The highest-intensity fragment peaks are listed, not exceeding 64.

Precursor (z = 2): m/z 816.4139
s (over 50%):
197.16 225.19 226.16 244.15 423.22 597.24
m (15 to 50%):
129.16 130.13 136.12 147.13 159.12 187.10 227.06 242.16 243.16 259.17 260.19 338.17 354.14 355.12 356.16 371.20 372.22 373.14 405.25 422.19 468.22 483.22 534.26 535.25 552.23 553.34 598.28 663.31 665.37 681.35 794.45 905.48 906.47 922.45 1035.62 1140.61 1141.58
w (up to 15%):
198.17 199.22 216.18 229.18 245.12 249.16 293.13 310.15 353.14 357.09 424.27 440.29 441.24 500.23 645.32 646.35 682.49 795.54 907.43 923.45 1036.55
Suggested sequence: [-17.0265]-QLENELQLEEYLK (very high, 99%)
Mods: cyclisation to pyroglutamate on the N-terminus
Elemental formula: C73H114N16O26
Calculated mass: 1630.8090 Da
Cleavages seen: 11 of 12
From protein: Dystrobrevin alpha (Dtna, Q9D2N4)
Residues: 720-732
Neutral mass: 1630.813 Da
Residues the ladder does not order: Q1-L2
Annotated peaks: 129.16 is y1-H2O; 130.13 is y1-NH3; 136.12 is imm Y; 147.13 is y1; 197.16 is a2; 225.19 is b2; 242.16 is y2-H2O; 260.19 is y2; 354.14 is b3; 405.25 is y3-H2O; 423.22 is y3; 424.27 is y3 isotope; 440.29 is a4; 468.22 is b4; 534.26 is y4-H2O; 535.25 is y4-NH3; 552.23 is y4; 553.34 is y4 isotope; 597.24 is b5; 598.28 is b5 isotope; 663.31 is y5-H2O; 681.35 is y5; 682.49 is y5 isotope; 794.45 is y6; 795.54 is y6 isotope; 905.48 is y7-NH3; 922.45 is y7; 923.45 is y7 isotope; 1035.62 is y8; 1036.55 is y8 isotope

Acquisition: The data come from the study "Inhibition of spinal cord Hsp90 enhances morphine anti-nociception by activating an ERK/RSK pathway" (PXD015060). The sample originates from Mus musculus. Conditions of this sample: material: spinal cord lysate; extract: SDS-PAGE gel slice, in-gel trypsin digest. MS instrument: Orbitrap Fusion Lumos. Low-resolution MS/MS; allow 0.5 m/z on fragment masses.